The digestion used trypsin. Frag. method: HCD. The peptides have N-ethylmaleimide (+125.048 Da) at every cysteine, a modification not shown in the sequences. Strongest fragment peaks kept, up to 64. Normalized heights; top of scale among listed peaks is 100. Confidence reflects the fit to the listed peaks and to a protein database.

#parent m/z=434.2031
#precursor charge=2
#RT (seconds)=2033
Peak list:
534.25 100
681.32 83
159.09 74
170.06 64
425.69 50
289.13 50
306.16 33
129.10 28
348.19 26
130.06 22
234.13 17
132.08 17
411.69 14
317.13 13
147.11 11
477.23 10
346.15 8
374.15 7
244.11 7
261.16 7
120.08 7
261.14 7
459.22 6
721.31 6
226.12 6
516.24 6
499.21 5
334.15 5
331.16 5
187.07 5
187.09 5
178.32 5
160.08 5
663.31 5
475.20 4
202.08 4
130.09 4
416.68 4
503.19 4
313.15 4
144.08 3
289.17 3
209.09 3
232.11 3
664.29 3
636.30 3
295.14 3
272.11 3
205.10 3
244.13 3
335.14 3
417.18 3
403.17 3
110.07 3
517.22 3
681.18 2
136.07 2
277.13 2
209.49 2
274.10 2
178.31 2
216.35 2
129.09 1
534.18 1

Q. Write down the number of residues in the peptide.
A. The peptide has 7 residues.

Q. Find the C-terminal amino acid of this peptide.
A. The residue is lysine (K).

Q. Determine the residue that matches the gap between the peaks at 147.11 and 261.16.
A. Peak-to-peak difference 114.05; matches asparagine (N), residue mass 114.04.

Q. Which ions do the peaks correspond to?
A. 120.08 imm F | 129.10 y1-H2O | 130.09 y1-NH3 | 147.11 y1 | 159.09 imm W | 187.07 internal GE | 202.08 internal SN | 205.10 internal FG | 261.16 y2 | 274.10 internal GES | 306.16 a2 | 331.16 y3-NH3 | 348.19 y3 | 425.69 p-NH3^2 | 459.22 y4-H2O | 477.23 y4 | 516.24 y5-H2O | 517.22 y5-NH3 | 534.25 y5 | 663.31 y6-H2O | 664.29 y6-NH3 | 681.32 y6

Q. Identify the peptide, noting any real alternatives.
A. WFGESNK
ID confidence: 99%

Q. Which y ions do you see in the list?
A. y1, y2, y3, y4, y5 and y6.

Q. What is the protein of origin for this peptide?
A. P-loop containing nucleoside triphosphate hydrolase protein (B0I71DRAFT_136992, A0A1H6PQG1, Yarrowia lipolytica), residues 188 to 194 (not unique: other genes encoding it, 2).

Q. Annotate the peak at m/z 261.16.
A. The peak at m/z 261.16 is y2: the last 2 residues (NK), charge 1+.